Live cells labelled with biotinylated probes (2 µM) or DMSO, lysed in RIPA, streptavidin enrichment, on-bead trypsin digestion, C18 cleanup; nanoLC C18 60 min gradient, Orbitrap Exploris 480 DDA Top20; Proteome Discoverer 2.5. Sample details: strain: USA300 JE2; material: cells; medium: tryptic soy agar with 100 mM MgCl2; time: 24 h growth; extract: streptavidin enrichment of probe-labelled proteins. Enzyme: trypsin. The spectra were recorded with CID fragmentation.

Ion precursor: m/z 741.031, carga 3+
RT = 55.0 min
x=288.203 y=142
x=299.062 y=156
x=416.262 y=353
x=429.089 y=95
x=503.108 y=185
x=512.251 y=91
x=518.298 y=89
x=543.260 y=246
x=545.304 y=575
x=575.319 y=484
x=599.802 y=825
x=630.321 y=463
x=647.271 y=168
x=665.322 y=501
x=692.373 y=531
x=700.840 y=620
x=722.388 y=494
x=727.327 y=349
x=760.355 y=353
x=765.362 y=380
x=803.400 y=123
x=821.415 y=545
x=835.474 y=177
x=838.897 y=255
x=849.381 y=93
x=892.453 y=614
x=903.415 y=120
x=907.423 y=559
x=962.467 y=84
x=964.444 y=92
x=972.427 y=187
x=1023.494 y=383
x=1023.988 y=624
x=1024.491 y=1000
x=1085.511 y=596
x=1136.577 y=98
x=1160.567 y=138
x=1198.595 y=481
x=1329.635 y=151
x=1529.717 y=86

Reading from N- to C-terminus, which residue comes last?
R, that is, arginine.

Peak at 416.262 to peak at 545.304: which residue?
Difference 129.042, in line with glutamate (E) (residue mass 129.043).

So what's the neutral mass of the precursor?
2220.071 Da, found by subtracting 1.00728 from the m/z and multiplying the difference by 3.

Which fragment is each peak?
* 288.203 = y2 +LR
* 416.262 = y3 +Q
* 545.304 = y4 +E
* 692.373 = y5 +F
* 821.415 = y6 +E
* 892.453 = y7 +A
* 1023.494 = y8 +M
* 512.251 = y8^2+
* 1136.577 = y9 +I
* 727.327 = b7
* 972.427 = b10 +SSA
* 1085.511 = b11 +I
* 1198.595 = b12 +I
* 1329.635 = b13 +M
* 1529.717 = b15 +AE
* 803.400 = y6-H2O

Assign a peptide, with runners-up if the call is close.
NPDTDAISSAIIMAEFEQLR (very strong)

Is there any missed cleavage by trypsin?
The peptide contains none.

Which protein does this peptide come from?
Probable manganese-dependent inorganic pyrophosphatase (ppaC, P65752), residues 11 to 30.

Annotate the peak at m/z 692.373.
The peak at m/z 692.373 belongs to y5, i.e. the last 5 residues (FEQLR), charge 1+.